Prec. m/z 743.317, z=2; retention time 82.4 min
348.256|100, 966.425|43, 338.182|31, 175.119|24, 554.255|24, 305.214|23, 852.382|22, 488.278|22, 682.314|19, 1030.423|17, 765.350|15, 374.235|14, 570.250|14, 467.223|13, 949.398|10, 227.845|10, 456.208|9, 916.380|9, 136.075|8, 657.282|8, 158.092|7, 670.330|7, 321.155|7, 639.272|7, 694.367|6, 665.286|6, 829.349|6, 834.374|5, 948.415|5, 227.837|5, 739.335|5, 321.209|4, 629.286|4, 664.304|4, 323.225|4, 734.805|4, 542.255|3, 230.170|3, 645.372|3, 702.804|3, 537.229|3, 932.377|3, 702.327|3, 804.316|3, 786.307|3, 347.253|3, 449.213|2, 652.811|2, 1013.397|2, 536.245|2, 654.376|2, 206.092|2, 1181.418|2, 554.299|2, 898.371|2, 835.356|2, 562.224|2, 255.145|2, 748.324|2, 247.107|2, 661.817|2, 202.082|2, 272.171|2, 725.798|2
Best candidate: [TMTpro]-C[Trioxidation]NSM[Oxidation]QSEYR, strong, 90%
Chemical formula: C51[13C]7H93N15[15N]2O24S2 | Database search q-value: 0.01 | Protein match: Syntaxin-4 (STX4, Q12846) | Taxon: Homo sapiens | Measured neutral mass: 1484.619 Da
Peak assignments:
966.425	y(8)-CH4SO
338.182	y(2)
175.119	y(1)
554.255	y(4)
305.214	intact tag
852.382	y(7)-CH4SO
682.314	y(5)
1030.423	y(8)
765.350	y(6)-CH4SO
570.250	b(2)
467.223	y(3)
456.208	b(1)
916.380	y(7)
136.075	Y immonium
657.282	b(3)
158.092	y(1)-NH3
321.155	y(2)-NH3
639.272	b(3)-H2O
665.286	y(5)-NH3
829.349	y(6)
629.286	a(3)
664.304	y(5)-H2O
734.805	p-NH3^2
542.255	a(2)
537.229	y(4)-NH3
932.377	b(5)
804.316	b(4)
786.307	b(4)-H2O
449.213	y(3)-H2O
1013.397	y(8)-NH3
536.245	y(4)-H2O
898.371	y(7)-H2O
202.082	int. NS

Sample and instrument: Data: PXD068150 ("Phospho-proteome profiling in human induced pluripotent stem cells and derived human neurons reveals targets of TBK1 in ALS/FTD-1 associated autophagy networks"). Taxonomy: Homo sapiens. Cell pellets lysed in guanidine HCl, reduced, alkylated, LysC/trypsin digested, TMTpro 18-plex labelled and pooled; TiO2 phosphopeptide enrichment with flow-through kept; high-pH reversed-phase fractionation; Orbitrap LC-MS/MS with HCD MS2. Conditions of this sample: method: TMTpro 18-plex, Orbitrap HCD MS2. Protein cleavage by trypsin. The fragments were produced by HCD.